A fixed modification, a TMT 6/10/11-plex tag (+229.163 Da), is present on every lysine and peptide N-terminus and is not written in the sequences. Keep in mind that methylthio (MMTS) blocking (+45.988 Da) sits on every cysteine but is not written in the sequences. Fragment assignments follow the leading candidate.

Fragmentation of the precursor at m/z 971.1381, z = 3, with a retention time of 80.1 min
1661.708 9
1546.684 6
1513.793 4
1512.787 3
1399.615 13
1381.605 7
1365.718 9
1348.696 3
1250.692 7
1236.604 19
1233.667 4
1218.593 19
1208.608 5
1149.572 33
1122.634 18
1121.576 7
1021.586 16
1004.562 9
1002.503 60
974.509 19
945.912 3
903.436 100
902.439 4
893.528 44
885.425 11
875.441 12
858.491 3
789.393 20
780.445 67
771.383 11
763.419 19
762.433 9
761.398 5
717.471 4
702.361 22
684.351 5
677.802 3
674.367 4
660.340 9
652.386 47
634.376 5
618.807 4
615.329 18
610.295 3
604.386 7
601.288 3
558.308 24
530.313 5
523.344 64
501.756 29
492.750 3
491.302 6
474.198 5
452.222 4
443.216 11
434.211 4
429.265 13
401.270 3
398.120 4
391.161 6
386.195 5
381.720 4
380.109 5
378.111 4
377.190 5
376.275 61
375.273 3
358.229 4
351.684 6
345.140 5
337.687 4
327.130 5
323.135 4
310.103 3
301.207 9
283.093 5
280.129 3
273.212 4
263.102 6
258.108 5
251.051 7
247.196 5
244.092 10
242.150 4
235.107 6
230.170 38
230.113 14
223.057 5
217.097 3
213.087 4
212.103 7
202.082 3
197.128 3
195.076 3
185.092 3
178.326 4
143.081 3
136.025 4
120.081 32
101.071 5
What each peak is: 101.07 immonium Q; 120.08 immonium F; 202.08 int(SN); 212.10 int(QT-H2O); 217.10 int(FS-H2O); 230.11 int(QT); 230.17 tag ion; 235.11 int(FS); 242.15 int(QI); 244.09 int(DQ); 258.11 int(QE); 263.10 int(FD); 273.21 a1; 301.21 b1; 327.13 int(DQT-H2O); 345.14 int(DQT); 358.23 b2; 376.28 y1; 381.72 y4-H2O++; 391.16 int(FDQ); 401.27 a3; 429.27 b3; 523.34 y2; 530.31 a4; 558.31 b4; 615.33 b5; 634.38 y3-H2O; 652.39 y3; 674.37 a6; 684.35 b6-H2O; 702.36 b6; 761.40 a7; 762.43 y4-H2O; 763.42 y4-NH3; 771.38 b7-H2O; 780.45 y4; 789.39 b7; 875.44 a8; 885.43 b8-H2O; 893.53 y5; 903.44 b8; 974.51 a9; 1002.50 b9; 1004.56 y6-NH3; 1021.59 y6; 1121.58 a10; 1122.63 y7; 1149.57 b10; 1208.61 a11; 1218.59 b11-H2O; 1233.67 y8-NH3; 1236.60 b11; 1250.69 y8; 1348.70 y9-NH3; 1365.72 y9; 1512.79 y10; 1513.79 y10 isotope
What it could be: {"AGAEGSSNVFSM[Dioxidation]FDQTQIQEFK": "strong, 90%"}
Calculated monoisotopic mass: 2910.4111 Da | Precursor error: -6.4 ppm | Share of listed intensity explained: 81% | Bond coverage: 21 of 21 | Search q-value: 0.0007 | Protein: Myosin regulatory light chain 11 (Myl11, P97457) | Protein positions: 10-31 | Stretches of unproven order: none

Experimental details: The sample under study is from Mus musculus. Proteolytic enzyme: trypsin. For these measurements the instrument was Orbitrap Fusion Lumos.